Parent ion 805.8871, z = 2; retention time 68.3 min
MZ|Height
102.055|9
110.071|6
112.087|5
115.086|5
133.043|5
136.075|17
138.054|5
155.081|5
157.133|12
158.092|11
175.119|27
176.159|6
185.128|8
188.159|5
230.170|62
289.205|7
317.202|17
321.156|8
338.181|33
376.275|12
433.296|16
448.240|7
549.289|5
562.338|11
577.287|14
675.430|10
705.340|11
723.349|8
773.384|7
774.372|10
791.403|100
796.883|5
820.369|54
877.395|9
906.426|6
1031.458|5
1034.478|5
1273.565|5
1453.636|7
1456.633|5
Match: (+229.16)-SMEQN(+0.98)GPGLEYR
Confidence: 0.99
Runners-up: -
Mods: a TMT 6/10/11-plex tag on the N-terminus and deamidation on N5 | Formula: C65[13C]4H108N17[15N]O24S | Theoretical neutral mass: 1609.7609 Da | Intensity explained: 78% | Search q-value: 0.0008 | Measured neutral mass: 1609.760 Da | Residues the ladder does not order: P7-G8, L9-E10
Fragment ions: imm. E 102.055 | imm. R-NH3 112.087 | imm. Y 136.075 | internal GP 155.081 | y1-NH3 158.092 | y1 175.119 | tag ion 230.170 | a1 289.205 | b1 317.202 | y2-NH3 321.156 | y2 338.181 | b2 448.240 | a3 549.289 | b3 577.287 | b4 705.340 | y7-H2O 773.384 | y7-NH3 774.372 | y7 791.403 | p-H2O^2+ 796.883 | b5 820.369 | b6 877.395 | y8 906.426 | b8 1031.458 | y9 1034.478

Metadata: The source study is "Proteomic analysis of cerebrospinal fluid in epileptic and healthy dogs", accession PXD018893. Sample source (organism): Canis lupus familiaris. Protease used: trypsin. What were the spectra measured on? Q Exactive Plus.